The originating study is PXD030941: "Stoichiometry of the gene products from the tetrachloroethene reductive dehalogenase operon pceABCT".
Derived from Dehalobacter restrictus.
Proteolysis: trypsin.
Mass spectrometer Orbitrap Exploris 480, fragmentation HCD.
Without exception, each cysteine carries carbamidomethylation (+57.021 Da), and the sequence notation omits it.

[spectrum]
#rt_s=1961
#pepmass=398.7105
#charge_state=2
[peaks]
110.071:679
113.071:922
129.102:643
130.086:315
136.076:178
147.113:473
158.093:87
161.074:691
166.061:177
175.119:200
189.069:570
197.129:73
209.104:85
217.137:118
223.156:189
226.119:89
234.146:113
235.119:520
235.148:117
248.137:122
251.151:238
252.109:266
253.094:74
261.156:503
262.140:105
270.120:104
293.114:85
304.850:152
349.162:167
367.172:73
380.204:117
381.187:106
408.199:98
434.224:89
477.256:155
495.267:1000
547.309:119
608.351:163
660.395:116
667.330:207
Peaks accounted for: {"147.113": "y1 +K", "261.156": "y2 +N", "495.267": "y4 +PH", "248.137": "y4^2+", "608.351": "y5 +L", "189.069": "b2 +GM", "129.102": "y1-H2O", "130.086": "y1-NH3", "380.204": "y3-H2O", "381.187": "y3-NH3", "477.256": "y4-H2O", "161.074": "a2", "235.119": "PH internal", "252.109": "HN internal", "349.162": "PHN internal", "110.071": "Imm-H"}
Putative peptide: GMLPHNK (fairly confident)
Mods: none
Formula: C34H57N11O9S
Calculated monoisotopic mass: 795.4061 Da
Mass error: +0.4 ppm
Share of listed intensity explained: 63%
From protein: Large ribosomal subunit protein uL13 (rplM, A0A857DFT7)
Residues: 108-114
Precursor neutral mass: 795.406 Da